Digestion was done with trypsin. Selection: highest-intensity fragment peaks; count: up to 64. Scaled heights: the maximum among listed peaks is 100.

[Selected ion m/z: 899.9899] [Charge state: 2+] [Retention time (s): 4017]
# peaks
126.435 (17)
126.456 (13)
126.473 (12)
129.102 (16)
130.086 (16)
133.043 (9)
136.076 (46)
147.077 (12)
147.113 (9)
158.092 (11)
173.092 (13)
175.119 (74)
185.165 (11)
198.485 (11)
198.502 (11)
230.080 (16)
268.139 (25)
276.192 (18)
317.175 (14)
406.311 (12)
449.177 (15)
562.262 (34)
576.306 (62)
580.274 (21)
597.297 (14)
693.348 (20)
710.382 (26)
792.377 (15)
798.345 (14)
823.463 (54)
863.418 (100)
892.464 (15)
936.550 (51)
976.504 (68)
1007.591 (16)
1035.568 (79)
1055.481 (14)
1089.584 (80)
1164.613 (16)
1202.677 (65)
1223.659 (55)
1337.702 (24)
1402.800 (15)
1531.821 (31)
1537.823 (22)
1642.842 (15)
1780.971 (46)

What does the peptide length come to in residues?
It has 16 residues.

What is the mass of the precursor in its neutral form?
1797.965 Da. Working: subtract the proton mass 1.00728 from the m/z, then multiply by 2.

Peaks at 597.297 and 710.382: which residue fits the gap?
The gap is 113.085, which matches leucine or isoleucine (L/I), residue mass 113.084.

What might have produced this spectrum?
- [Gln->pyro-Glu]-QRESIILIASENVTSR 99%

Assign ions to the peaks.
158.092 = y1-NH3+; 175.119 = y1+; 268.139 = b2+; 576.306 = y5+; 580.274 = b5-NH3+; 597.297 = b5+; 693.348 = b6-NH3+; 710.382 = b6+; 792.377 = y7+; 823.463 = b7+; 863.418 = y8+; 936.550 = b8+; 976.504 = y9+; 1007.591 = b9+; 1089.584 = y10+; 1202.677 = y11+; 1223.659 = b11+; 1337.702 = b12+; 1402.800 = y13+; 1531.821 = y14+; 1537.823 = b14+

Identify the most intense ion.
At m/z 863.418 the ion is y8+, which denotes the last 8 residues (ASENVTSR), charge 1+.

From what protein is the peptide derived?
Serine hydroxymethyltransferase (SMACR_03713, A0A8S9A4H1), residues 116 to 131.